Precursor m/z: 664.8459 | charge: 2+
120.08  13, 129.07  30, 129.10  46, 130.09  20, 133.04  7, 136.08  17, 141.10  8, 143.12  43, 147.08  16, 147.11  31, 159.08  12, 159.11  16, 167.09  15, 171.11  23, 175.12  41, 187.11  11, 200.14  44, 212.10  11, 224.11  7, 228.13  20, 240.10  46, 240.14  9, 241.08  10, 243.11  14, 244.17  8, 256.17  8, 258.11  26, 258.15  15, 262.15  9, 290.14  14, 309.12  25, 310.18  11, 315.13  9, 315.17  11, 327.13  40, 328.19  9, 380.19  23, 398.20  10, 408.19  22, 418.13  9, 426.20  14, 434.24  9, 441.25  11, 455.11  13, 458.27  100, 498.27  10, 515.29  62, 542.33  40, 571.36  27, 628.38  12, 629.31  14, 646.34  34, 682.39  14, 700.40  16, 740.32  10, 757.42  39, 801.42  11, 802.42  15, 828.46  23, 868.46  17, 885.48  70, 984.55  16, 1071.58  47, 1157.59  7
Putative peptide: EQSVQE[+57.0215]IPVSR, probability 0.75
Ions assigned: y1 (175.12), b2-H2O (240.10), b2-NH3 (241.08), b2 (258.11), y2 (262.15), internal QSV (315.17), b3-H2O (327.13), b4-H2O (426.20), y7-H2O 2+ (434.24), y4-NH3 (441.25), y4 (458.27), y5 (571.36), b6-H2O (740.32), y6 (757.42), y7-NH3 (868.46), y7 (885.48), y8 (984.55), y9 (1071.58)

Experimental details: Proteins were subjected to digestion with trypsin. Setup: Q Exactive HF, HCD.